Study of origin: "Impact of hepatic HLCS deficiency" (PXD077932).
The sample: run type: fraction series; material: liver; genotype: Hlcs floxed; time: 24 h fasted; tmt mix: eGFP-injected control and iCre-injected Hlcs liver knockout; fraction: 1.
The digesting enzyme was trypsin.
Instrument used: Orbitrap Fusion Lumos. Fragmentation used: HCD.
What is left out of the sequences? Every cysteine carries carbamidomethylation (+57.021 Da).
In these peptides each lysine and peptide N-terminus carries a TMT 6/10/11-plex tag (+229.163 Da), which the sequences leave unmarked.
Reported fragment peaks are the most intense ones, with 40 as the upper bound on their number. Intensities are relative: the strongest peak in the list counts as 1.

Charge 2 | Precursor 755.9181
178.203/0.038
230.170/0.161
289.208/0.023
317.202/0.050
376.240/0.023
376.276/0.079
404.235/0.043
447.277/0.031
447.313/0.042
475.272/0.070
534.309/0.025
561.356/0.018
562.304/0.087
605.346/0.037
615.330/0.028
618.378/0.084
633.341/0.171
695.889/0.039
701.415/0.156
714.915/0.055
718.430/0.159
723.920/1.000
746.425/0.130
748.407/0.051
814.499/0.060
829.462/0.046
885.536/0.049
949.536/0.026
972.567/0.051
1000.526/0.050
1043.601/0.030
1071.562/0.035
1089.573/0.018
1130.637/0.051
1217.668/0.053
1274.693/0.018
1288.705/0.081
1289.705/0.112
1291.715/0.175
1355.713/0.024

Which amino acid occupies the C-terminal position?
Residue: lysine (K).

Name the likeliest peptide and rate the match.
SSASAIM(ox)GNAK, confident, 99%

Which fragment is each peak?
376.276 is y1 | 447.313 is y2 | 561.356 is y3 | 618.378 is y4 | 949.536 is y7 | 317.202 is b1 | 404.235 is b2 | 475.272 is b3 | 562.304 is b4 | 633.341 is b5 | 746.425 is b6 | 701.415 is y5-CH4SO | 814.499 is y6-CH4SO | 885.536 is y7-CH4SO | 972.567 is y8-CH4SO | 1043.601 is y9-CH4SO | 1130.637 is y10-CH4SO | 615.330 is b5-H2O | 829.462 is b7-CH4SO | 1000.526 is b9-CH4SO | 1071.562 is b10-CH4SO | 289.208 is a1 | 376.240 is a2 | 447.277 is a3 | 534.309 is a4 | 605.346 is a5 | 718.430 is a6 | 723.920 is precursor-CH4SO 2+ | 230.170 is whole tag

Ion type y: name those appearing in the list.
y1, y2, y3, y4 and y7.